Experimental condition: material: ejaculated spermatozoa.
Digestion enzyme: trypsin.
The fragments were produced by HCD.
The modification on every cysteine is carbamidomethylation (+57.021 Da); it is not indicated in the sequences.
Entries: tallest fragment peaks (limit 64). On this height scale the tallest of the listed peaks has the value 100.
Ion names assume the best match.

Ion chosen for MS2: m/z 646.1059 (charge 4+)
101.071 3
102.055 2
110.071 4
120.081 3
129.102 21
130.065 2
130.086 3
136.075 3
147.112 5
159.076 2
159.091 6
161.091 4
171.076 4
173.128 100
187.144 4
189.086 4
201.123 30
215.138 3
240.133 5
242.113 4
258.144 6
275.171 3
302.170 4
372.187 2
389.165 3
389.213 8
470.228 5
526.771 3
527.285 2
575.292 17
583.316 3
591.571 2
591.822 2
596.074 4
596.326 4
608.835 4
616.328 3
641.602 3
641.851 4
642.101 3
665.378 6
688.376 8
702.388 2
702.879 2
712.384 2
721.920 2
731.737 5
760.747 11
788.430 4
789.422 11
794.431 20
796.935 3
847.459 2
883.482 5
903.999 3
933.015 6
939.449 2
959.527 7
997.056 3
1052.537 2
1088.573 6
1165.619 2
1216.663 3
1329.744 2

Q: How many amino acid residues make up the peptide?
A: 23 residues in total.

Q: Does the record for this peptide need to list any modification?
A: Negative.

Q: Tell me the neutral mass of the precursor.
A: Take the m/z, subtract 1.00728, multiply what remains by 4, and you get 2580.394 Da.

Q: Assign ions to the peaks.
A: 147.112: y1 +K, 275.171: y2 +Q, 389.213: y3 +N, 575.292: y4 +W, 688.376: y5 +I, 789.422: y6 +T, 959.527: y8 +GL, 1088.573: y9 +E, 1216.663: y10 +K, 608.835: y10++, 1329.744: y11 +L, 665.378: y11++, 721.920: y12++ +I, 883.482: y15++ +GEH, 933.015: y16++ +V, 997.056: y17++ +K, 760.747: y20+++ +SAE, 794.431: y21+++ +T, 596.074: y21++++, 201.123: b2 +SL, 302.170: b3 +T, 731.737: b20+++, 129.102: y1-H2O, 130.086: y1-NH3, 258.144: y2-NH3, 372.187: y3-NH3, 173.128: a2, 641.602: parent-H2O++++, 641.851: parent-NH3++++, 159.076: int. SA, 161.091: int. TS-CO, 171.076: int. TS-H2O, 187.144: int. LT-CO, 189.086: int. TS, 215.138: int. LT, 389.165: int. TSAE, 101.071: imm Q, 102.055: imm E, 110.071: imm H, 159.091: imm W, 596.326: y21++++ iso1, 642.101: parent-NH3++++ iso1

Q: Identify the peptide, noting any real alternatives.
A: SLTSAEKVGEHILKEGLTIWNQK, probability 0.99